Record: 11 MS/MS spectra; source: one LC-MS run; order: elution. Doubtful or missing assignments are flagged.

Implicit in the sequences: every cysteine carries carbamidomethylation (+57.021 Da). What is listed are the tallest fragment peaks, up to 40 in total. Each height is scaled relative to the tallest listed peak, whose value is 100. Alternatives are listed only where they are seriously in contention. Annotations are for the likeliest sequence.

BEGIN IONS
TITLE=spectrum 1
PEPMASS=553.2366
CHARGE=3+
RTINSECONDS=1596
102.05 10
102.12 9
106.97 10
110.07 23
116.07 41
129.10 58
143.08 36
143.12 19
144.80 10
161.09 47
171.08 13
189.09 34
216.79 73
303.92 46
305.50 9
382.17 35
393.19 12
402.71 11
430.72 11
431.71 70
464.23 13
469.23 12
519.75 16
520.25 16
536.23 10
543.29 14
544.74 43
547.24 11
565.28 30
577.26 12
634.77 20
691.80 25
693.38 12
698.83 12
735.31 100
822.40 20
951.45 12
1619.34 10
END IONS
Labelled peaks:
m/z 393.19: y3
m/z 464.23: y4
m/z 565.28: y5
m/z 693.38: y6
m/z 822.40: y7
m/z 951.45: y8
m/z 519.75: y9++
m/z 577.26: y10++
m/z 634.77: y11++
m/z 691.80: y12++
m/z 735.31: y13++
m/z 189.09: b2
m/z 402.71: y7-H2O++
m/z 171.08: b2-H2O
m/z 161.09: a2
m/z 547.24: prec-H2O+++
m/z 102.05: immonium E
m/z 520.25: y9++ isotope
Best hit: STSNDDSEEKTASMR
Reliability: 0.99
Not ruled out: none
Formula: C62H104N20O31S
Precursor error: -1.0 ppm
Matched intensity: 43%
Neutral mass: 1656.688 Da
Order not fixed by the main ion series: S1-T2, S13-R15

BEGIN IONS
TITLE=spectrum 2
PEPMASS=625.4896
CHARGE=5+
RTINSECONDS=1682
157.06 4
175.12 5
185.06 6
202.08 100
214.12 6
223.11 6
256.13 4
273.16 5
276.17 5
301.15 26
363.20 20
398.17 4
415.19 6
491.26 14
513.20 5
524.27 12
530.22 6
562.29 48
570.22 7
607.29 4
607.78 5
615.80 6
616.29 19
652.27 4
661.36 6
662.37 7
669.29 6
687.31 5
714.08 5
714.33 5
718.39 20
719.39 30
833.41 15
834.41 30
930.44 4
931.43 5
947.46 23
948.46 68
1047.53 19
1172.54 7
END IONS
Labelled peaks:
m/z 175.12: y1
m/z 948.46: b8
m/z 1047.53: b9
m/z 669.29: b6-NH3
m/z 930.44: b8-H2O
m/z 931.43: b8-NH3
Best hit: DQPLTMVYVPDGGYSYM[Oxidation]TTDATEFLHR
Reliability: 0.60
Not ruled out: another sequence or form - 0.40
Neutral mass: 3122.412 Da
Likely also present: SNVNDGVAQSTR/2 at m/z 624.30, with b2 202.08, y2 276.17, b3 301.15, y3 363.20, b4 415.19, y4 491.26, b5 530.22, y5 562.29, y6 661.36, y7 718.39, y8 833.41, y9 947.46

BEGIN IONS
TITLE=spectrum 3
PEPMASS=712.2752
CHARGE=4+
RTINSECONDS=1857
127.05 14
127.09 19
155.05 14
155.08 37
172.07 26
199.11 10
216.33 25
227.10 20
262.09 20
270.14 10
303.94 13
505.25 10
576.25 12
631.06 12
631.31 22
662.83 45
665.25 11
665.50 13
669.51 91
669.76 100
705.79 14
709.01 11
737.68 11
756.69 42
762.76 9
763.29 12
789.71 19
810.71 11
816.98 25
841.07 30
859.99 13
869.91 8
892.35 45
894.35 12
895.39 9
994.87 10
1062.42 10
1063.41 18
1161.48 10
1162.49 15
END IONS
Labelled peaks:
m/z 505.25: y4
m/z 894.35: y7
m/z 576.25: y9++
m/z 705.79: y12++
m/z 994.87: y17++
m/z 816.98: y21+++
m/z 859.99: y22+++
m/z 892.35: y23+++
m/z 669.51: y23++++
m/z 172.07: b2
m/z 155.05: b2-NH3
m/z 669.76: y23++++ isotope
Best hit: GNPECDGKTDCSDGSDEKNCDCGLR
Reliability: 0.90
Not ruled out: none
Formula: C105H168N36O49S4
Precursor error: +2.6 ppm
Matched intensity: 43%
Neutral mass: 2845.072 Da
Order not fixed by the main ion series: G1-N2, C5-K8, T9-D13, G14-D16, E17-K18, N19-D21, C22-R25

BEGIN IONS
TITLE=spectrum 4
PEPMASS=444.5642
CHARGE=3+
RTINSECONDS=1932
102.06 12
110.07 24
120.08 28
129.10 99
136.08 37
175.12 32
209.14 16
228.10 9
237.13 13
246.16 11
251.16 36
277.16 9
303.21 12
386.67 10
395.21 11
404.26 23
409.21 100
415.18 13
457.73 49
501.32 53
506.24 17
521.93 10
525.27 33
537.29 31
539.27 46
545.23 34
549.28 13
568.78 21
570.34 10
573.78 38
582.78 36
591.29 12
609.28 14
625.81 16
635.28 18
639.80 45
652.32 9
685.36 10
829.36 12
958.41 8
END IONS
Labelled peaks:
m/z 549.28: y4
m/z 129.10: y1-H2O
m/z 120.08: immonium F
m/z 136.08: immonium Y
Best hit: KTGYSFVNCKK
Reliability: 0.60
Not ruled out: another sequence or form - 0.40
Neutral mass: 1330.671 Da

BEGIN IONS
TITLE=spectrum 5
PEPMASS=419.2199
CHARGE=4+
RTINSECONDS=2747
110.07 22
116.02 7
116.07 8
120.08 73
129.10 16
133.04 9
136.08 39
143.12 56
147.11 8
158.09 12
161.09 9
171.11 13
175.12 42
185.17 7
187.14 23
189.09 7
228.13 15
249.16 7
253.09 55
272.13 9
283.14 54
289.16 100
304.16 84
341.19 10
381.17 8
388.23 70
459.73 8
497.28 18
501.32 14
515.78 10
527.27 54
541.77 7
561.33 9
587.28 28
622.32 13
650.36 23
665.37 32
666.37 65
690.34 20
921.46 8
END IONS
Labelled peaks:
m/z 175.12: y1
m/z 289.16: y3
m/z 388.23: y4
m/z 501.32: y5
m/z 253.09: b2
m/z 587.28: b10++
m/z 158.09: y1-NH3
m/z 272.13: y3-NH3
m/z 110.07: immonium H
m/z 133.04: immonium C(cam)
Best hit: HDPHKLVEGCLVGGR
Reliability: 0.90
Not ruled out: none
Formula: C71H116N24O21S
Precursor error: +2.2 ppm
Matched intensity: 34%
Neutral mass: 1672.850 Da
Order not fixed by the main ion series: H1-D2, P3-C10

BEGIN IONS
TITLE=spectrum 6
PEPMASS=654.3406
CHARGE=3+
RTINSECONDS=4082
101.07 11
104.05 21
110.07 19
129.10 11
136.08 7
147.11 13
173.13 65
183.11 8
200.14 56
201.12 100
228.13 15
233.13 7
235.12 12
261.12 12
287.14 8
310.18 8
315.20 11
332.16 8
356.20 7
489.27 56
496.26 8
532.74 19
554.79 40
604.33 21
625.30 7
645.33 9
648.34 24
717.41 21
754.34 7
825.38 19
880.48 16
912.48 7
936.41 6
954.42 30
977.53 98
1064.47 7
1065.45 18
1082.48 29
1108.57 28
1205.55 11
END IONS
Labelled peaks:
m/z 147.11: y1
m/z 912.48: y16++
m/z 235.12: b2
m/z 129.10: y1-H2O
m/z 648.34: prec-H2O+++
m/z 101.07: immonium Q
m/z 110.07: immonium H
Best hit: HPFIEWARPPQPSGVDK
Reliability: 0.60
Not ruled out: another sequence or form - 0.40
Neutral mass: 1960.000 Da
Likely also present: NLQEAEEWYK/2 at m/z 655.30, with b2 228.13, y2 310.18, b3 356.20, y3 496.26, y4 625.30, y5 754.34, y6 825.38, y7 954.42, y8 1082.48

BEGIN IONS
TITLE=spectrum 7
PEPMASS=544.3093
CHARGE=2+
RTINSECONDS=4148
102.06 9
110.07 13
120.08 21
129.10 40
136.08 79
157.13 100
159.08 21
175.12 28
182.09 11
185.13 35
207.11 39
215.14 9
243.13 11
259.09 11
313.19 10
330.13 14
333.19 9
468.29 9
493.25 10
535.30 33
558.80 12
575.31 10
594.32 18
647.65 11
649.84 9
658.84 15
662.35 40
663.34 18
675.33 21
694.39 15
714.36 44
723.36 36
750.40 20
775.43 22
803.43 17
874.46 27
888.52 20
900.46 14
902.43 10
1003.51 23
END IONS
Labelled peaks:
m/z 175.12: y1
m/z 333.19: y3
m/z 575.31: y5
m/z 662.35: y6
m/z 775.43: y7
m/z 888.52: y8
m/z 313.19: b3
m/z 182.09: b2-H2O
m/z 535.30: prec-H2O++
m/z 102.06: immonium E
Best hit: QALLSLEGTR
Reliability: 0.99
Not ruled out: none
Formula: C46H82N14O16
Precursor error: +0.7 ppm
Matched intensity: 21%
Neutral mass: 1086.604 Da
Order not fixed by the main ion series: Q1-A2, L6-E7, G8-T9

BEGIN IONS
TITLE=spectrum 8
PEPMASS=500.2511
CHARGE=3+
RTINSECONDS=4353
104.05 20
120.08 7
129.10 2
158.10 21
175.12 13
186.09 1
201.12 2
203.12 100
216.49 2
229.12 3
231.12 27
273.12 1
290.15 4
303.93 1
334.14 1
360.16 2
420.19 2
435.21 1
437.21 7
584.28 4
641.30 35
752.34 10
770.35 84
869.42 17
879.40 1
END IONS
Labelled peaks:
m/z 175.12: y1
m/z 104.05: immonium M
m/z 120.08: immonium F
Best hit: LFSMKDDNYIPR
Reliability: 0.60
Not ruled out: another sequence or form - 0.40
Neutral mass: 1497.731 Da
Likely also present: MVEGFFDR/2 at m/z 500.73, with b2 231.12, y2 290.15, b3 360.16, y3 437.21, y4 584.28, y5 641.30, y6 770.35, y7 869.42

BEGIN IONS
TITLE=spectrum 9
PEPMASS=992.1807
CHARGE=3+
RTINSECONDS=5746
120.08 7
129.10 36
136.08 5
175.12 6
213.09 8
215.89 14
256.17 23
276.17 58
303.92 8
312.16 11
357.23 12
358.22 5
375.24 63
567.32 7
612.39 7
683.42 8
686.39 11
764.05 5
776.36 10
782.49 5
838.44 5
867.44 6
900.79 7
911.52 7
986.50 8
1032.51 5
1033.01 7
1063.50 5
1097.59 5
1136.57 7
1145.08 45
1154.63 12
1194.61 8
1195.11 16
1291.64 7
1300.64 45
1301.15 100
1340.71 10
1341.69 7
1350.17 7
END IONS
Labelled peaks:
m/z 175.12: y1
m/z 612.39: y6
m/z 683.42: y7
m/z 782.49: y8
m/z 911.52: y9
m/z 1154.63: y11
m/z 1340.71: y12
m/z 838.44: y15++
m/z 1145.08: y21++
m/z 1194.61: y22++
m/z 1300.64: y24++
m/z 867.44: y24+++
m/z 1350.17: y25++
m/z 276.17: b2
m/z 375.24: b3
m/z 686.39: b6
m/z 1032.51: b18++
m/z 1136.57: y21-NH3++
m/z 1291.64: y24-H2O++
m/z 1341.69: y25-NH3++
m/z 357.23: b3-H2O
m/z 358.22: b3-NH3
m/z 986.50: prec-NH3+++
m/z 213.09: int(PD)
m/z 312.16: int(VPD)
m/z 120.08: immonium F
m/z 1033.01: b18++ isotope
m/z 1195.11: y22++ isotope
m/z 1301.15: y24++ isotope
Best hit: FKVPDVPQGTETPHTWGWEVAGGPILR
Reliability: 0.90
Not ruled out: none
Formula: C138H204N36O38
Precursor error: +2.2 ppm
Matched intensity: 80%
Neutral mass: 2973.520 Da
Order not fixed by the main ion series: F1-K2, P4-D5, P7-T12, P13-T15, G17-W18, G22-L26

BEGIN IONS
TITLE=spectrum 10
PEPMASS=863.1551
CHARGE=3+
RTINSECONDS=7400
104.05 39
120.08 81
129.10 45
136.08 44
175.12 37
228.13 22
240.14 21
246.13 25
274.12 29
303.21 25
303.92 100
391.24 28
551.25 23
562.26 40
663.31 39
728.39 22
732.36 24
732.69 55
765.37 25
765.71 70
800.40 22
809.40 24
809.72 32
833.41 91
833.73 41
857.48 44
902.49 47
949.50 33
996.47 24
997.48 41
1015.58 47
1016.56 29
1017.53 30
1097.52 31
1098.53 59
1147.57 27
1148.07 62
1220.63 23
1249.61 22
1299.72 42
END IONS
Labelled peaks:
m/z 175.12: y1
m/z 303.21: y2
m/z 902.49: y7
m/z 1015.58: y8
m/z 1299.72: y11
m/z 240.14: b2-NH3
m/z 857.48: prec-NH3+++
m/z 120.08: immonium F
Best hit: KQFINSVSIGTINGLLDELLEKR
Reliability: 0.60
Not ruled out: another sequence or form - 0.40
Neutral mass: 2586.443 Da

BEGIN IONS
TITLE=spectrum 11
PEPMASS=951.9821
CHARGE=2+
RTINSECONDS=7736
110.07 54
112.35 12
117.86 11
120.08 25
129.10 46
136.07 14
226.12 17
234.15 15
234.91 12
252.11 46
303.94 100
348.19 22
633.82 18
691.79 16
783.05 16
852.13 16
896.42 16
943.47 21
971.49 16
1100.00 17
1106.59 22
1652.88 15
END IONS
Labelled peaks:
m/z 234.15: y2
m/z 348.19: y3
m/z 252.11: b2
m/z 633.82: b11++
m/z 943.47: prec-NH3++
m/z 110.07: immonium H
m/z 120.08: immonium F
Best hit: HNATEMIWAVLAAFNKS
Reliability: 0.90
Not ruled out: none
Formula: C86H131N23O24S
Precursor error: +2.0 ppm
Matched intensity: 37%
Neutral mass: 1901.950 Da
Order not fixed by the main ion series: H1-N2, A3-L11, A12-F14, K16-S17

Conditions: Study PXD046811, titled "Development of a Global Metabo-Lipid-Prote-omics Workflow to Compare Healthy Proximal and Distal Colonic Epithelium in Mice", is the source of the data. Organism(s): Mus musculus. Sample details: genotype: wild type; health: healthy. The proteins were cleaved with trypsin. Spectra were recorded on Q Exactive HF-X using HCD fragmentation.